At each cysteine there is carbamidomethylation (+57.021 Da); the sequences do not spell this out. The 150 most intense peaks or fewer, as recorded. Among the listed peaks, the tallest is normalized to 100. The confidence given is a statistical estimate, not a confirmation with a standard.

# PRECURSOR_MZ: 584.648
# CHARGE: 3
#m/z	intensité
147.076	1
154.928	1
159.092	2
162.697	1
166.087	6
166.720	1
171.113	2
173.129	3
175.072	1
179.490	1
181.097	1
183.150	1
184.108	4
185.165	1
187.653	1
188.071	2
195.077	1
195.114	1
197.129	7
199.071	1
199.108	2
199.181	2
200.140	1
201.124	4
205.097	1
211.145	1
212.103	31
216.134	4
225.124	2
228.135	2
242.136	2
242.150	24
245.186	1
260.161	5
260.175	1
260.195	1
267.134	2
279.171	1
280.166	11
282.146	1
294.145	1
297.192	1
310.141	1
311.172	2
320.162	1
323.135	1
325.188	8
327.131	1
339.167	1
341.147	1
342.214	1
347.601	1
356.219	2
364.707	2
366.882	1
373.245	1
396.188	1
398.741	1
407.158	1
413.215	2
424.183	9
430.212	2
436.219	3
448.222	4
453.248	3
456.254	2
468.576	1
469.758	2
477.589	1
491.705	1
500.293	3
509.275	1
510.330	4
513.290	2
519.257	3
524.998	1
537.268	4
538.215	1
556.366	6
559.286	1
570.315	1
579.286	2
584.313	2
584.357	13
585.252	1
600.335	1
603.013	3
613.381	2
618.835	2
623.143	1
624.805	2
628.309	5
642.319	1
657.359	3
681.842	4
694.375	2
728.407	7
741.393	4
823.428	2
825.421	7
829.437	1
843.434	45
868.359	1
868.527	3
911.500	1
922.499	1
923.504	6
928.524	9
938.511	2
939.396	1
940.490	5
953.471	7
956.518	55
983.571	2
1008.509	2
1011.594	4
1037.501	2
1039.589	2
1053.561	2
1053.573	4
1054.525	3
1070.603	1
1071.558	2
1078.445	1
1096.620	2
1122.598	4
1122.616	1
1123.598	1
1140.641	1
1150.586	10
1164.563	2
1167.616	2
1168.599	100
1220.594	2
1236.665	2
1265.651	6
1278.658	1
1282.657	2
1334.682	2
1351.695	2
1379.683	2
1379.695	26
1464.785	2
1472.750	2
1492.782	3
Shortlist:
- SKQRIDDLPDPNLQL (0.99)
Calculated monoisotopic mass: 1750.9214 Da
Bond coverage: 11 of 14
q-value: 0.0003
Source protein: RNB domain-containing protein (CELE_W06E11.1, Q23206)
Location: 296-310
Precursor neutral mass: 1750.922 Da
Annotation: 183.150 -> int(LP-CO); 184.108 -> int(PN-CO); 199.108 -> b2-NH3; 200.140 -> int(NL-CO); 211.145 -> int(LP); 212.103 -> int(PN); 216.134 -> b2; 228.135 -> int(NL); 242.136 -> b4-NH3^2; 242.150 -> y2-H2O; 260.161 -> y2; 310.141 -> int(PDP); 325.188 -> int(PNL); 327.131 -> int(DPN); 356.219 -> y3-NH3; 364.707 -> b6^2; 373.245 -> y3; 413.215 -> b7-H2O^2; 424.183 -> int(PDPN); 453.248 -> int(PNLQ); 469.758 -> b8-H2O^2; 500.293 -> b4; 537.268 -> int(PDPNL); 613.381 -> b5; 681.842 -> b12-NH3^2; 728.407 -> b6; 825.421 -> b7-H2O; 843.434 -> b7; 928.524 -> a8; 938.511 -> b8-H2O; 956.518 -> b8; 1053.573 -> b9; 1150.586 -> b10-H2O; 1168.599 -> b10; 1265.651 -> b11; 1351.695 -> a12; 1379.695 -> b12; 1464.785 -> a13; 1492.782 -> b13

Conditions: The biological source of the sample is Caenorhabditis elegans. Sample details: strain: syp-4::ha(ie29); gfp::cosa-1(meIs8); genotype: HA-tagged SYP-4, GFP-tagged COSA-1; material: meiotic nuclei from germline; time: young adult (48 hours after L1); medium: peptone-enriched nematode growth medium with E. coli OP50; treatment: bait: anti-HA antibody (SYP-4::HA); extract: anti-HA immunoprecipitation, in-gel digestion. Protein cleavage by chymotrypsin.